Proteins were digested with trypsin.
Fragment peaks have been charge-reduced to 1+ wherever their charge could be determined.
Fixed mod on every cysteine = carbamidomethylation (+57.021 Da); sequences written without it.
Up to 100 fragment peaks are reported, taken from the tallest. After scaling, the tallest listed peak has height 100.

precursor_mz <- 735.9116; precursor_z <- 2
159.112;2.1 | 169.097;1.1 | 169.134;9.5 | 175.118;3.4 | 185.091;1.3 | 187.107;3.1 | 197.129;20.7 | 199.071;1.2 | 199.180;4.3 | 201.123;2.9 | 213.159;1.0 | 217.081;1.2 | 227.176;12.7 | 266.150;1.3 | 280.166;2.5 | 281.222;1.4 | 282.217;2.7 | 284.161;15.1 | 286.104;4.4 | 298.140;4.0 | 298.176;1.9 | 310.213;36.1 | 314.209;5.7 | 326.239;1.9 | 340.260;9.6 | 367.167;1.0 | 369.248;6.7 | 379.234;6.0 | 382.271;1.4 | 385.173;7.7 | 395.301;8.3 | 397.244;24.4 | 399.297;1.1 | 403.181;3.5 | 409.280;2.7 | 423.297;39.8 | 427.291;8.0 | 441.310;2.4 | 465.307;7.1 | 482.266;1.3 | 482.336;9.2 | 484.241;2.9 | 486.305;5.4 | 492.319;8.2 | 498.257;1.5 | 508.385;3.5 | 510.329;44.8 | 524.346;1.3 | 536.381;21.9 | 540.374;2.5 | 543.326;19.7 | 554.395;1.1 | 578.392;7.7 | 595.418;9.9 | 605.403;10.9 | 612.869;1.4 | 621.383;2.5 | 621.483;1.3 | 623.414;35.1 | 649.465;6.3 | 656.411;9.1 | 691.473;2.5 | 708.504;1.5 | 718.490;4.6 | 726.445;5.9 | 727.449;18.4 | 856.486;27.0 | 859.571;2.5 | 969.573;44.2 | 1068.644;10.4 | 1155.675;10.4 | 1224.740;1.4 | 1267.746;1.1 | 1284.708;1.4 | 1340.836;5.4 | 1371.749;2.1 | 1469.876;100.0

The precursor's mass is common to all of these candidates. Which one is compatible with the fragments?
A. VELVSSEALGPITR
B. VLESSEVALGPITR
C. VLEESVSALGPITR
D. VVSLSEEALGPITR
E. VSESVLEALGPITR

It is E, VSESVLEALGPITR. b and y ions matched in the spectrum: 7 for A, 7 for B, 7 for C, 7 for D and 13 for E.

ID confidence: 0.99
Explained peaks:
a2: 159.11
b2-H2O: 169.10
y1: 175.12
b2: 187.11
b3-H2O: 298.14
b4-H2O: 385.17
b4: 403.18
b5-H2O: 484.24
y4: 486.31
y5: 543.33
y6: 656.41
y7: 727.45
y8: 856.49
y9: 969.57
y10: 1068.64
y11: 1155.68
y12: 1284.71
y13: 1371.75